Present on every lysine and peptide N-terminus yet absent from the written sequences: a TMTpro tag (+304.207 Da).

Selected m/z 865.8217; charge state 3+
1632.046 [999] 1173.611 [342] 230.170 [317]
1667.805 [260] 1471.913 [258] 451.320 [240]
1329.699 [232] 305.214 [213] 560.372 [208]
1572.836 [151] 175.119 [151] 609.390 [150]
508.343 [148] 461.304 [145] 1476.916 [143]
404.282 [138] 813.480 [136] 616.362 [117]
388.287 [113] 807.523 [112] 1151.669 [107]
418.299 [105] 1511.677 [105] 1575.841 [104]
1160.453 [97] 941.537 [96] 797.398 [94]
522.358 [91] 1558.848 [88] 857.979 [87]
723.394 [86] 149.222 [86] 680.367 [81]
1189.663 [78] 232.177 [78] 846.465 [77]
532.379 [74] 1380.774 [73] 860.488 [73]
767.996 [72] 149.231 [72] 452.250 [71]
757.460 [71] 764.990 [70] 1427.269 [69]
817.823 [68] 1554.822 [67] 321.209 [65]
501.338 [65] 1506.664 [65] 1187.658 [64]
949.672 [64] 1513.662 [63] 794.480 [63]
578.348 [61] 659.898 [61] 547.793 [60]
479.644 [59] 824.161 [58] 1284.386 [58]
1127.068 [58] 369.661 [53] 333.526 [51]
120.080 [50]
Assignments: y1 +K = 451.320, y2 +A = 522.358, y3 +S = 609.390, y5 +GF = 813.480, y6 +Q = 941.537, y8 +PI = 1151.669, b1 +M[Oxidation] = 452.250, b3 +LD = 680.367, b2-CH4SO = 501.338, b3-CH4SO = 616.362, b7-CH4SO = 1380.774, imm. F = 120.080, intact tag = 305.214
Match: M[Oxidation]LDM[Oxidation]KANPIQGFSAK
Assignment confidence: 90%
Chemical formula: C96[13C]21H194N22[15N]6O32S2; Explained intensity: 19%; Backbone bonds with an ion: 8 of 14; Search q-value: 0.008; Protein's organism: Mus musculus; Order not shown by the fragments: L2-D3, M4-N7, P8-I9, G11-F12

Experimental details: Derived from Mus musculus. Recorded for this sample: strain: C57BL/6J; genotype: wild type; mixed in run: ages 6, 15, 24 and 30 months. Proteins were subjected to digestion with trypsin. Acquisition instrument: Orbitrap Fusion Lumos.